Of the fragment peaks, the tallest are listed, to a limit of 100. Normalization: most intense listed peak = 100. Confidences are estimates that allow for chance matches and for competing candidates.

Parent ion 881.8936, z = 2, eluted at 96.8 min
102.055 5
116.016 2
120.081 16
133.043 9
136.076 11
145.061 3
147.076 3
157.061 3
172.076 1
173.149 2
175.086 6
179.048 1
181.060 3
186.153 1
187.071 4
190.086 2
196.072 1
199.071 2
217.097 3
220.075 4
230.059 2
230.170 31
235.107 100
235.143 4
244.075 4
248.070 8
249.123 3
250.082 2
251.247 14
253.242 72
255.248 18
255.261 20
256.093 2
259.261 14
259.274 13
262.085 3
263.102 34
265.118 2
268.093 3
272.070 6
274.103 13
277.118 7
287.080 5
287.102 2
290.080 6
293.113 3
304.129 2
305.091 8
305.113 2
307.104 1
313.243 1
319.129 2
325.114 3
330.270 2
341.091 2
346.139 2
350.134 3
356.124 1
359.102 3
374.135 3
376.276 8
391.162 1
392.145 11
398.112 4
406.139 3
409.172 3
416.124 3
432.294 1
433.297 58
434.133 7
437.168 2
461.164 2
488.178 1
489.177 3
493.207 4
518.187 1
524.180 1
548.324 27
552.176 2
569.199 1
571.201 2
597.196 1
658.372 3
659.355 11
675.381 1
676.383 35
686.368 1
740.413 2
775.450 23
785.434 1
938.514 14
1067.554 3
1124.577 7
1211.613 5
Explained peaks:
| m/z | ion |
|---|---|
| 102.055 | immonium E |
| 120.081 | immonium F |
| 133.043 | immonium C(cam) |
| 136.076 | immonium Y |
| 145.061 | int(SG) |
| 187.071 | int(GE) |
| 220.075 | int(C[Carbamidomethyl]S-CO) |
| 230.059 | int(C[Carbamidomethyl]S-H2O) |
| 230.170 | tag ion |
| 235.107 | a2 |
| 248.070 | int(C[Carbamidomethyl]S) |
| 249.123 | int(FE-CO) |
| 256.093 | int(SGE-H2O) |
| 262.085 | int(EC[Carbamidomethyl]-CO) |
| 263.102 | b2 |
| 265.118 | int(EY-CO) |
| 272.070 | int(EC[Carbamidomethyl]-H2O) |
| 274.103 | int(SGE) |
| 277.118 | int(FE) |
| 287.080 | int(C[Carbamidomethyl]SG-H2O) |
| 290.080 | int(EC[Carbamidomethyl]) |
| 293.113 | int(EY) |
| 305.091 | int(C[Carbamidomethyl]SG) |
| 350.134 | int(GEY) |
| 374.135 | b3-H2O |
| 376.276 | y1 |
| 392.145 | b3 |
| 433.297 | y2 |
| 434.133 | int(EC[Carbamidomethyl]SG) |
| 437.168 | int(SGEY) |
| 524.180 | a4 |
| 548.324 | y3 |
| 552.176 | b4 |
| 658.372 | y4-H2O |
| 659.355 | y4-NH3 |
| 676.383 | y4 |
| 775.450 | y5 |
| 938.514 | y6 |
| 1067.554 | y7 |
| 1124.577 | y8 |
| 1211.613 | y9 |
Possible peptides:
1) DFEC[Carbamidomethyl]SGEYVQDGK[TMT6plex] (confidence 99%)
PTMs: carbamidomethylation on C4 and a TMT 6/10/11-plex tag on K13 | Explained intensity: 67% | Cleavages seen: 11 of 12 | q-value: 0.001 | Neutral mass: 1761.773 Da

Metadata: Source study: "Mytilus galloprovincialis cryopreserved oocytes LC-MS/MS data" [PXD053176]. The specimen is from Mytilus galloprovincialis. Experimental condition: material: oocytes; multiplexed conditions: seawater control, DMSO 1.5 M, ethylene glycol 1.5 M, each cryoprotectant with flash freezing or monitored slow freezing; fraction: 1. The peptides result from digestion with trypsin. Instrument: LTQ Orbitrap Elite.